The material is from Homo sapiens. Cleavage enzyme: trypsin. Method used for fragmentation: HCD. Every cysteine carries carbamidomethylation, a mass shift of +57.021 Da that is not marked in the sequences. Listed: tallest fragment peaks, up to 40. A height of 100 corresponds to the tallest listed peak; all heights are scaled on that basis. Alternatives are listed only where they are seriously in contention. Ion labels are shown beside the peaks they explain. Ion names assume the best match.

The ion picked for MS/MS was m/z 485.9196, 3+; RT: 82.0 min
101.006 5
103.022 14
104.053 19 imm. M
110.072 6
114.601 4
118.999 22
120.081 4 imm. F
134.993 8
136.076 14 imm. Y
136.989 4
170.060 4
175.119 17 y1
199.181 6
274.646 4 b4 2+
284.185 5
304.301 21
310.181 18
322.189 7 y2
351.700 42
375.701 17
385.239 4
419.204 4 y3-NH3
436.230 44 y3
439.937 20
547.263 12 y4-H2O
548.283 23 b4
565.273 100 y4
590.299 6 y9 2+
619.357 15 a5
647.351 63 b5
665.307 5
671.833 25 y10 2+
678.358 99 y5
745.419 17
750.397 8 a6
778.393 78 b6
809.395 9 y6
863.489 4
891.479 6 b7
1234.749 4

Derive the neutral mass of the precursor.
Taking the proton mass 1.00728 off the m/z and then multiplying by 3 gives 1454.737 Da.

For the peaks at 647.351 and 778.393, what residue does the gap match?
Observed difference: 131.042. Matching residue: methionine (M). Residue mass: 131.040.

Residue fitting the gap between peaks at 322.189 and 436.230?
Gap: 114.041 | Match: asparagine (N) | Residue mass: 114.043

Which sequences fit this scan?
LYRDVMLENFR, 99%

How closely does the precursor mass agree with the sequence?
Theory gives m/z 485.9186; the error is then +2.0 ppm.

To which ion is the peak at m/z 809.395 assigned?
The peak at m/z 809.395 is y6: the last 6 residues (MLENFR), charge 1+.

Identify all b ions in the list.
b4, b5, b6 and b7.